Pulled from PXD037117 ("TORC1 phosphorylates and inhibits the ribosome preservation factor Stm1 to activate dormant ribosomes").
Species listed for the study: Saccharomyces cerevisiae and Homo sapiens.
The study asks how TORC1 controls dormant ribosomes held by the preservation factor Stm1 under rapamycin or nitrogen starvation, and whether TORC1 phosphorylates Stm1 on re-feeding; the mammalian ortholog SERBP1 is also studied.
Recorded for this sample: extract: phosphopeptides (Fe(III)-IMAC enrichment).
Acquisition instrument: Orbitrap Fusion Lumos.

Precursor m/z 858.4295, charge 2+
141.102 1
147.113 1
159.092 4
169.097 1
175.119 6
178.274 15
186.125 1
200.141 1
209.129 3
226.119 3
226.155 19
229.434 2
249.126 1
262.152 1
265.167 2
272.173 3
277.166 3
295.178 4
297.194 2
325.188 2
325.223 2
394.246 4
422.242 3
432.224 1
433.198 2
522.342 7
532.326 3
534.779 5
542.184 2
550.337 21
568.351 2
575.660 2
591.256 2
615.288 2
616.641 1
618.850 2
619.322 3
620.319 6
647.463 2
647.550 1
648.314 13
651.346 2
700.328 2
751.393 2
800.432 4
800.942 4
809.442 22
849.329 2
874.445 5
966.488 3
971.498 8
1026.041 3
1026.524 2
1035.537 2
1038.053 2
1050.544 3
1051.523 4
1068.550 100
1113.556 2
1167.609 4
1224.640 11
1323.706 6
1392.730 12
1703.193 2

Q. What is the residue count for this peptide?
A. It contains 16 residues.

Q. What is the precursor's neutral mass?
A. Mass (neutral) 1714.844 Da, computed as (m/z − 1.00728) × 2.

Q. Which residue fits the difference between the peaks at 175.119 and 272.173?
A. Taking the difference yields 97.054, in agreement with proline (P), residue mass 97.053.

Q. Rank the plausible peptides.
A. KPS(+79.97)VGVPPPASPSYPR
Certainty: 98%
Other possibilities: nothing close

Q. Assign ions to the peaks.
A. 141.102 PA-CO internal, 169.097 PA internal, 175.119 y1, 209.129 b2-NH3, 226.155 b2, 272.173 y2, 295.178 b3-H3PO4, 394.246 b4-H3PO4, 534.779 y10(2+), 550.337 b6-H3PO4, 619.322 y5, 620.319 a6, 648.314 b6, 809.442 parent-H3PO4(2+), 874.445 y8, 971.498 y9, 1050.544 y10-H2O, 1051.523 y10-NH3, 1068.550 y10, 1167.609 y11, 1224.640 y12, 1323.706 y13, 1392.730 y14-H3PO4

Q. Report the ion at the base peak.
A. At m/z 1068.550: y10, corresponding to the last 10 residues (PPPASPSYPR), charge 1+.

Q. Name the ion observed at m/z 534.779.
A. The signal at m/z 534.779 is annotated y10(2+): the last 10 residues (PPPASPSYPR), charge 2+.